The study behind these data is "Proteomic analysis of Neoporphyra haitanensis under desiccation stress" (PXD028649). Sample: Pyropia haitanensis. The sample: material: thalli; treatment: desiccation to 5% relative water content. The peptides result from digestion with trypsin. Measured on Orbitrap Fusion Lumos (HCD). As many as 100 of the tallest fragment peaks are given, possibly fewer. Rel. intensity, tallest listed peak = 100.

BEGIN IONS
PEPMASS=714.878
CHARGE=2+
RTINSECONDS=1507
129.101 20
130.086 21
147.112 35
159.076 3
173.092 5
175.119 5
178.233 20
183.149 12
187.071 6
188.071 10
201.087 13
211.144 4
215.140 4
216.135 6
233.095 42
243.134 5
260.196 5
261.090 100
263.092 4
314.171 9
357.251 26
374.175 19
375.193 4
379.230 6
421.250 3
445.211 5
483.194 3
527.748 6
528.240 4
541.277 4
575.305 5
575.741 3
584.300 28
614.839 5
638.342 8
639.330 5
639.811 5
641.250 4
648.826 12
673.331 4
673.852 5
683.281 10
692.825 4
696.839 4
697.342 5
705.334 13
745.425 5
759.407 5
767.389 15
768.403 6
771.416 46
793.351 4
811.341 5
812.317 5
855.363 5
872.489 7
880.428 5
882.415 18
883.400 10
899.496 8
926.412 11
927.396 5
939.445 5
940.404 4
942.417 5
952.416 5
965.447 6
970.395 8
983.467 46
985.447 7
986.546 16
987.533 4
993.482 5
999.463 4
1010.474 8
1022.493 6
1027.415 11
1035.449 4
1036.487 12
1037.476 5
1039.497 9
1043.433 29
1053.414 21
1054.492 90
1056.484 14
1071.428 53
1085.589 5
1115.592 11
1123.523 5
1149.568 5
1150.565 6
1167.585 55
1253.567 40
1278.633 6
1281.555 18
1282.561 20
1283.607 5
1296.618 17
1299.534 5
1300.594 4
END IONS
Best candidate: AELESKPWIAER [good, 90%]
Elemental formula: C64H101N17O20
Monoisotopic mass: 1427.7409 Da
Matched intensity: 9%
Measured neutral mass: 1427.741 Da
Residues whose order the peaks leave open: A1-E2, S5-K6, P7-E11
Fragment assignments:
y1 175.119
y6 771.416
y8 986.546
y9 1115.592
y10 2+ 614.839
b2 201.087
b3 314.171
a2 173.092